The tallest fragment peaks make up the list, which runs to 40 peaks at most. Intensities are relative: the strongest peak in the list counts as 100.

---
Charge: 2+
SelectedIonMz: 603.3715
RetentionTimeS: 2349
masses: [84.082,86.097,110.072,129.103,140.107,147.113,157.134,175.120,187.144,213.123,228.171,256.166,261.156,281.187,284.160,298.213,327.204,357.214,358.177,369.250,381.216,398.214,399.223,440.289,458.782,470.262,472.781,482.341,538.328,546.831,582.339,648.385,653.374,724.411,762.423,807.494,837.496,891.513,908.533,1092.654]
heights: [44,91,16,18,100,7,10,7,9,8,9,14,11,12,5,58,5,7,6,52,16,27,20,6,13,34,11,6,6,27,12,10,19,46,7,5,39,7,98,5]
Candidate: IK[+56.0262]AIAAK[+56.0262]HNK
How sure: probable
Next best: none found
Modifications: propionylation on K2 and propionylation on K7
Molecular formula: C55H96N16O14
Matched intensity: 69%
Backbone bonds with an ion: 9 of 9
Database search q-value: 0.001
Source protein: Aldo-keto reductase family 1 member B1 (AKR1B1, P15121)
Precursor neutral mass: 1204.728 Da
Identified fragments: 908.533 [y_8+] | 86.097 [imm. L/I] | 298.213 [b_2+] | 369.250 [b_3+] | 724.411 [y_6+] | 84.082 [imm. K-NH3] | 837.496 [y_7+] | 398.214 [y_3+] | 546.831 [y_9++] | 653.374 [y_5+] | 129.103 [y_1-H2O+] | 110.072 [imm. H] | 256.166 [int K[+56.0262]A] | 582.339 [y_4+] | 281.187 [b_2-NH3+] | 261.156 [y_2+] | 228.171 [int K[+56.0262]A-CO] | 147.113 [y_1+] | 891.513 [y_8-NH3+] | 440.289 [int K[+56.0262]AIA] | 1092.654 [y_9+] | 327.204 [int AAK[+56.0262]]

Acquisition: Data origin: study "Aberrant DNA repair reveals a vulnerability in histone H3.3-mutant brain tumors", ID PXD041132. The specimen is from Homo sapiens. Enzymatic digestion was performed using trypsin. For these measurements the instrument was Q Exactive HF and fragmentation was done by HCD.